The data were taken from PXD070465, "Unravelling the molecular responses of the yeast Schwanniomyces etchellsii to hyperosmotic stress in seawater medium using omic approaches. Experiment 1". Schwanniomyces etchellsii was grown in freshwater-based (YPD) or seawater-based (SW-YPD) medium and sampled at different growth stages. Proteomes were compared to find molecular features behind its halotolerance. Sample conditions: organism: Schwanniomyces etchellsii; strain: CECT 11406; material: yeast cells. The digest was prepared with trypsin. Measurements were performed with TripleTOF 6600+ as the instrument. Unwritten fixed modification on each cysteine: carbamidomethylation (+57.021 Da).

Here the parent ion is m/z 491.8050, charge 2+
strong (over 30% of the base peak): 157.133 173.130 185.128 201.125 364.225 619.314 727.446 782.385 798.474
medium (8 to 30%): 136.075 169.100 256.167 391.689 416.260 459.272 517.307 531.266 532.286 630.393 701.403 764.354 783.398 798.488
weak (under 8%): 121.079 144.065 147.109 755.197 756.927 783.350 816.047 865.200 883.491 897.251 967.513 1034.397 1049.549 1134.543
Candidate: AIAPITGALR [99%]
Modifications: none | Formula: C44H79N13O12 | Monoisotopic mass: 981.5971 Da | Mass error: -1.7 ppm | Matched intensity: 43% | Cleavages seen: 5 of 9 | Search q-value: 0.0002 | Residues whose order the peaks leave open: A1-I2, G7-R10
Fragment matches: {"416.26": "y4", "517.31": "y5 +T", "630.39": "y6 +I", "727.45": "y7 +P", "364.23": "y7^2", "798.49": "y8 +A", "185.13": "b2 +AI", "256.17": "b3 +A", "157.13": "a2"}